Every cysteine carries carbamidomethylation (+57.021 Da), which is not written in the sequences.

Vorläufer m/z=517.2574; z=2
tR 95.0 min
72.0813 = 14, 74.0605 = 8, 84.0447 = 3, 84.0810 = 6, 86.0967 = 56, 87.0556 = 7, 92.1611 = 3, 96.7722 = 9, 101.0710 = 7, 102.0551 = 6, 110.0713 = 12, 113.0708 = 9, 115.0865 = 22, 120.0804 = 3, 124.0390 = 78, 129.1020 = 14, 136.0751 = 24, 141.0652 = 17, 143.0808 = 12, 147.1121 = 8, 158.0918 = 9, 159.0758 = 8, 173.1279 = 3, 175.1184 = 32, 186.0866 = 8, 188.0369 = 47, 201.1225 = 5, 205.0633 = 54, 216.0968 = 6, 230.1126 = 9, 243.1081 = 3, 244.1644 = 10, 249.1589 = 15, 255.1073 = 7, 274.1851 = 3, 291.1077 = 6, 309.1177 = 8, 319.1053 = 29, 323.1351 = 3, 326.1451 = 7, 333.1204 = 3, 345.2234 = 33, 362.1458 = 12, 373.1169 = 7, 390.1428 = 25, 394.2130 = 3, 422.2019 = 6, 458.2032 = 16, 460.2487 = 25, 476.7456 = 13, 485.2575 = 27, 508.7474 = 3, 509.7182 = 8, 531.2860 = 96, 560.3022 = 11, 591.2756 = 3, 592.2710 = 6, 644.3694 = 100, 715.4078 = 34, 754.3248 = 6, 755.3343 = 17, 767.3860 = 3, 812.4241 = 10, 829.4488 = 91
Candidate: GM(ox)NALADAVR
Chance of being right: 99%
Close rivals: none in contention
PTMs: oxidation on M2
Elemental formula: C41H72N14O15S
Error: -1.9 ppm
Observed mass: 1032.500 Da
Order taken from the database: G1-M2
Matched peaks:
| m/z | ion |
|---|---|
| 72.0813 | imm. V |
| 86.0967 | imm. L/I |
| 87.0556 | imm. N |
| 141.0652 | b2-CH4SO |
| 158.0918 | y1-NH3 |
| 175.1184 | y1 |
| 186.0866 | int NA |
| 205.0633 | b2 |
| 255.1073 | b3-CH4SO |
| 274.1851 | y2 |
| 291.1077 | a3 |
| 319.1053 | b3 |
| 326.1451 | b4-CH4SO |
| 333.1204 | int M(ox)NA |
| 345.2234 | y3 |
| 362.1458 | a4 |
| 373.1169 | b4-NH3 |
| 390.1428 | b4 |
| 460.2487 | y4 |
| 485.2575 | prec-CH4SO 2+ |
| 508.7474 | prec-NH3 2+ |
| 531.2860 | y5 |
| 644.3694 | y6 |
| 715.4078 | y7 |
| 812.4241 | y8-NH3 |
| 829.4488 | y8 |

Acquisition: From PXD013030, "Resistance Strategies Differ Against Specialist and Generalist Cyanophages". The sample: organism: Synechococcus; treatment: cyanophage infection. Cleaved with trypsin. Spectra from Q Exactive, fragmentation method HCD.